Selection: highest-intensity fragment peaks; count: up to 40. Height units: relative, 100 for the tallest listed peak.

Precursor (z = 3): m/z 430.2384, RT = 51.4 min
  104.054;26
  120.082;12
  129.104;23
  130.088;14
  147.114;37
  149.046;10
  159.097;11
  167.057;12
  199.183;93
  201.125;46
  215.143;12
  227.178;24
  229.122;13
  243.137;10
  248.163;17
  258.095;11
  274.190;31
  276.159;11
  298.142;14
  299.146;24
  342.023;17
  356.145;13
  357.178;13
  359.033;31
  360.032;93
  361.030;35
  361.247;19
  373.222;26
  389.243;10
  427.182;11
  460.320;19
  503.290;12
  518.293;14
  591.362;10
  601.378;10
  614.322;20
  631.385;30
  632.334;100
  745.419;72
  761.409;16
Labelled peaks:
104.05	imm. M
129.10	y1-H2O
130.09	y1-NH3
147.11	y1
248.16	y2
298.14	b3
361.25	y3
427.18	b4
460.32	y4
591.36	y5
Proposed sequence: APEEISAMVLTK (confidence 99%)
Elemental formula: C56H97N13O19S; Precursor error: +14.7 ppm; Bond coverage: 7 of 11; Protein match: Endoplasmic reticulum chaperone BiP (HSPA5, P11021); Location: 141-152; Taxon: Homo sapiens; Measured neutral mass: 1287.693 Da; Specificity: one end was not made by the enzyme; Order taken from the database: A1-E3, I5-A7

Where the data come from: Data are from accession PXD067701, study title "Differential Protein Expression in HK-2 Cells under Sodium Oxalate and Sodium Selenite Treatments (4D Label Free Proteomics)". The analysed material came from Homo sapiens. The sample: strain: HK-2; material: cells. Proteins were proteolysed with trypsin. The fragmentation method was HCD, and the measurements were made on Q Exactive.